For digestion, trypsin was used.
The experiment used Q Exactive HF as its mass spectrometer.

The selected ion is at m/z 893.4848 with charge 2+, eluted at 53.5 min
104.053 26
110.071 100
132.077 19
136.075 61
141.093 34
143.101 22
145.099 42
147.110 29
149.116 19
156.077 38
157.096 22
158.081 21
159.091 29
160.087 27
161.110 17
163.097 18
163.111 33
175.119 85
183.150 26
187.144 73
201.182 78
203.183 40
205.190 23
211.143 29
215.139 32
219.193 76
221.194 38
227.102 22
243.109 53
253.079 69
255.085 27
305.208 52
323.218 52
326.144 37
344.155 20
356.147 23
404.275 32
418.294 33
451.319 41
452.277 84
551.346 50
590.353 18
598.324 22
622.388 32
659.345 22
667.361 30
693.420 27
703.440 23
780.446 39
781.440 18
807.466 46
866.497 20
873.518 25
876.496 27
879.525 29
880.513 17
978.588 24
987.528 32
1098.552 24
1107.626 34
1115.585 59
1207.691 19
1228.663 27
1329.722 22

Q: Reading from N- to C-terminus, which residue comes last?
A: R, arginine.

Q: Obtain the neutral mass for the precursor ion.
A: 1784.955 Da, from (m/z − 1.00728) × 2.

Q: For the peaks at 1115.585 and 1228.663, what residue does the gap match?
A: Peak-to-peak difference 113.078; matches leucine or isoleucine (L/I), residue mass 113.084.

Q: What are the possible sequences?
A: TINQTIQNTLNQLER, 90%

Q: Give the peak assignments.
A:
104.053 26 unassigned
110.071 100 unassigned
132.077 19 unassigned
136.075 61 unassigned
141.093 34 unassigned
143.101 22 unassigned
145.099 42 unassigned
147.110 29 unassigned
149.116 19 unassigned
156.077 38 unassigned
157.096 22 unassigned
158.081 21 unassigned
159.091 29 unassigned
160.087 27 unassigned
161.110 17 unassigned
163.097 18 unassigned
163.111 33 unassigned
175.119 85 y1
183.150 26 unassigned
187.144 73 a2
201.182 78 unassigned
203.183 40 unassigned
205.190 23 unassigned
211.143 29 unassigned
215.139 32 b2
219.193 76 unassigned
221.194 38 unassigned
227.102 22 unassigned
243.109 53 unassigned
253.079 69 unassigned
255.085 27 unassigned
305.208 52 unassigned
323.218 52 unassigned
326.144 37 unassigned
344.155 20 unassigned
356.147 23 unassigned
404.275 32 unassigned
418.294 33 unassigned
451.319 41 unassigned
452.277 84 unassigned
551.346 50 unassigned
590.353 18 unassigned
598.324 22 unassigned
622.388 32 unassigned
659.345 22 y5
667.361 30 unassigned
693.420 27 unassigned
703.440 23 unassigned
780.446 39 unassigned
781.440 18 unassigned
807.466 46 unassigned
866.497 20 unassigned
873.518 25 unassigned
876.496 27 unassigned
879.525 29 unassigned
880.513 17 unassigned
978.588 24 unassigned
987.528 32 y8
1098.552 24 y9-17
1107.626 34 unassigned
1115.585 59 y9
1207.691 19 unassigned
1228.663 27 y10
1329.722 22 y11

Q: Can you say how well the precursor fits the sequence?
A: The m/z calculates to 893.4763, so the error is +9.5 ppm.

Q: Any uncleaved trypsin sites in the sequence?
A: Missed cleavages: none.

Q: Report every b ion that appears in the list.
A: b2.

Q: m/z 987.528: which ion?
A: Assignment for m/z 987.528: y8, i.e. the last 8 residues (NTLNQLER), charge 1+.